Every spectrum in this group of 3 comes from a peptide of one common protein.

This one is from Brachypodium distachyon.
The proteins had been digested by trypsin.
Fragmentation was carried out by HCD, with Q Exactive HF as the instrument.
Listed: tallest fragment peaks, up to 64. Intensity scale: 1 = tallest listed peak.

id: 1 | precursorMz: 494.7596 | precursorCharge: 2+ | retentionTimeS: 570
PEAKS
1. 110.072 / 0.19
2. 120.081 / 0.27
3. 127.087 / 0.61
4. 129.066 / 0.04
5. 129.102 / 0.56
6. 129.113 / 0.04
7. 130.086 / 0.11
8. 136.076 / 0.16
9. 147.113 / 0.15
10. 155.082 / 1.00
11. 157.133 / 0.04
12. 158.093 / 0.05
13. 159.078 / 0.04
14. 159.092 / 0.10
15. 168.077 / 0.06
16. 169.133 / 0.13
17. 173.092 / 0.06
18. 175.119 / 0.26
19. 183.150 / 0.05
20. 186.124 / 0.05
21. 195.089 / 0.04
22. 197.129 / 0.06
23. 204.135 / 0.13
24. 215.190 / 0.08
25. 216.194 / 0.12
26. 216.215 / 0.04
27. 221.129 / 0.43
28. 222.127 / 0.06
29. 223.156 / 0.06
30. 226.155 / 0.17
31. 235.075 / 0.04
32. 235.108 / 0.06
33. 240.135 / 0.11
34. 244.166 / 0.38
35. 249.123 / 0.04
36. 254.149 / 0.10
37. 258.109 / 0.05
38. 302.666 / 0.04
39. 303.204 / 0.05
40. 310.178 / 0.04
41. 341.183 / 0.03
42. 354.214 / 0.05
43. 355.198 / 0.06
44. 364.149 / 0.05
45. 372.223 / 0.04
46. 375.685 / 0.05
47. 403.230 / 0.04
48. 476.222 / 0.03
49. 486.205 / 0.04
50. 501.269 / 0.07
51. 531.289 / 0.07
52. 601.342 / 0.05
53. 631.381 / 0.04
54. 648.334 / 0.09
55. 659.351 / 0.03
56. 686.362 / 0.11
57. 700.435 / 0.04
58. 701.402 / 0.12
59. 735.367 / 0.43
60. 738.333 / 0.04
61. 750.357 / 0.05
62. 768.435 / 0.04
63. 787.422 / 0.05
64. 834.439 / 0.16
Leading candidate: GPVSFEQPK
Probability: 99%
Assigned peaks: F immonium = 120.08 | a2 = 127.09 | y1-H2O = 129.10 | y1-NH3 = 130.09 | y1 = 147.11 | b2 = 155.08 | internal PV-CO = 169.13 | internal PV = 197.13 | a3 = 226.16 | internal SF = 235.11 | y2 = 244.17 | b3 = 254.15 | internal EQ = 258.11 | b4 = 341.18 | y3-H2O = 354.21 | y3-NH3 = 355.20 | internal SFE = 364.15 | y3 = 372.22 | y4 = 501.27 | y5 = 648.33 | y6 = 735.37 | y7 = 834.44

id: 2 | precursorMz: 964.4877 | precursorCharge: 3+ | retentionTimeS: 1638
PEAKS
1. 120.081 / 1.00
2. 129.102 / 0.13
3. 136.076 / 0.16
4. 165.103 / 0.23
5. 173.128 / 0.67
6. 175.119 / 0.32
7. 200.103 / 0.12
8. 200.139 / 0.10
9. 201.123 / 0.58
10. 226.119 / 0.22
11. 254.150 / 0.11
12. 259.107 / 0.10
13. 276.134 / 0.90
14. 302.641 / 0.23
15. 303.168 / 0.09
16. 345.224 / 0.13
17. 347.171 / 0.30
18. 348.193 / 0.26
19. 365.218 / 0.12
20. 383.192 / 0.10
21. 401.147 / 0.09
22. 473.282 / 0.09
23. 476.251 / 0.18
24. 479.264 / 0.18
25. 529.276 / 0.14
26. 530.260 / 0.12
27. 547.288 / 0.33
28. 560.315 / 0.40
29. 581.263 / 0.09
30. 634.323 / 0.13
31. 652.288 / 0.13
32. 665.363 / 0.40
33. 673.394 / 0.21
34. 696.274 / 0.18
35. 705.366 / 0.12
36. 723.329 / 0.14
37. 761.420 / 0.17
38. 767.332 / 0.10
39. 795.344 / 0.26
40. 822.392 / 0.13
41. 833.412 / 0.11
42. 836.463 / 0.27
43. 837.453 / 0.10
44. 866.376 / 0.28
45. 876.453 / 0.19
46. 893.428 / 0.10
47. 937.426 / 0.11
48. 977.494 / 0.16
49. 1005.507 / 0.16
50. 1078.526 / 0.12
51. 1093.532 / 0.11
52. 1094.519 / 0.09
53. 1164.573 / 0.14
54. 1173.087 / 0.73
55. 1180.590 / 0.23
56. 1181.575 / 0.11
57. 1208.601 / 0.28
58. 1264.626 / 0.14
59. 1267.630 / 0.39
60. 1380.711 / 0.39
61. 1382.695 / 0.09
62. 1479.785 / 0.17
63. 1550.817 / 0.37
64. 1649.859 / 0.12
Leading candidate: SLFQAPMGDGTHVAVLSSQEYISQGLR
Probability: 99%
Assigned peaks: F immonium = 120.08 | Y immonium = 136.08 | a2 = 173.13 | y1 = 175.12 | internal QA = 200.10 | b2 = 201.12 | internal FQ = 276.13 | y3 = 345.22 | internal FQA = 347.17 | b3 = 348.19 | internal PMGD = 401.15 | y4 = 473.28 | b4 = 476.25 | b5-H2O = 529.28 | b5-NH3 = 530.26 | b5 = 547.29 | y5 = 560.32 | y11^2 = 634.32 | y6 = 673.39 | y7 = 836.46 | y22-NH3^2 = 1164.57 | y22^2 = 1173.09 | y10 = 1180.59 | y23^2 = 1208.60 | y11 = 1267.63 | y12 = 1380.71 | y13 = 1479.79 | y14 = 1550.82

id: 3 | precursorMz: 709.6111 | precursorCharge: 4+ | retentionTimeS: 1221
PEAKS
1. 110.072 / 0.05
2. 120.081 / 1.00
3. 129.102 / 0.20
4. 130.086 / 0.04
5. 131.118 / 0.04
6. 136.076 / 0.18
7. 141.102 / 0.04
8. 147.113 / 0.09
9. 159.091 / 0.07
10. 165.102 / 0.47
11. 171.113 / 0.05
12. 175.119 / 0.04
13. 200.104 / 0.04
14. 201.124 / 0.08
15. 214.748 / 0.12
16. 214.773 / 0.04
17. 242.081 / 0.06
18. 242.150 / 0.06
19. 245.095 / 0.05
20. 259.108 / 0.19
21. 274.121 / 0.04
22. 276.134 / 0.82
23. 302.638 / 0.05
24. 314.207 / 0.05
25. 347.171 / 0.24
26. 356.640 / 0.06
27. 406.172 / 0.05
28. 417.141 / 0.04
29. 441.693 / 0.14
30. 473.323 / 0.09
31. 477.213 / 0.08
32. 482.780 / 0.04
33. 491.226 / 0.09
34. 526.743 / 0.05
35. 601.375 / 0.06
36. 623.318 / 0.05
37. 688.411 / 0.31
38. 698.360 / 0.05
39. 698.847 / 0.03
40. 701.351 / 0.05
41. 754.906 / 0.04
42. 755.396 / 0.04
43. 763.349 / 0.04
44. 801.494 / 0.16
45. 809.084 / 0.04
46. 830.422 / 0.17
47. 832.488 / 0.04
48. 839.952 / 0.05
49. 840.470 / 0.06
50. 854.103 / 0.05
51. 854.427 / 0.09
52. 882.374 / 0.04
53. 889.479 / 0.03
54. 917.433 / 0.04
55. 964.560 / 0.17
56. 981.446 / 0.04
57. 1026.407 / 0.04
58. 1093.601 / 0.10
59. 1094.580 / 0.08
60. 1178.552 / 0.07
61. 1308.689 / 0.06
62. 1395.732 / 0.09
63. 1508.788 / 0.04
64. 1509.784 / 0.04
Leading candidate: FQAPM[Oxidation]GDGTHVAVLSSQEYISQGLRK
Probability: 99%
Assigned peaks: H immonium = 110.07 | F immonium = 120.08 | y1-H2O = 129.10 | y1-NH3 = 130.09 | Y immonium = 136.08 | y1 = 147.11 | internal VA = 171.11 | internal QA = 200.10 | internal LS = 201.12 | internal PM[Oxidation] = 245.10 | b2-NH3 = 259.11 | b2 = 276.13 | b3 = 347.17 | internal PM[Oxidation]GD = 417.14 | y4 = 473.32 | y8^2 = 482.78 | y5 = 601.38 | y6 = 688.41 | y12^2 = 698.36 | y13^2 = 754.91 | y7 = 801.49 | y23^3 = 830.42 | y15^2 = 839.95 | y24^3 = 854.10 | y16^2 = 889.48 | y8 = 964.56 | y9 = 1093.60 | y20^2 = 1094.58 | y11 = 1308.69 | y12 = 1395.73 | y13 = 1508.79 | y13 isotope = 1509.78

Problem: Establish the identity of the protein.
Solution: Ribulose bisphosphate carboxylase/oxygenase activase, chloroplastic (LOC100836073, I1IJ15).

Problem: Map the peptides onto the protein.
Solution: SLFQAPMGDGTHVAVLSSQEYISQGLR (85-111), FQAPMGDGTHVAVLSSQEYISQGLRK (87-112), GPVSFEQPK (370-378).

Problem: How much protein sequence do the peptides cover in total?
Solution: Covered: 37 of 465 residues = 8%.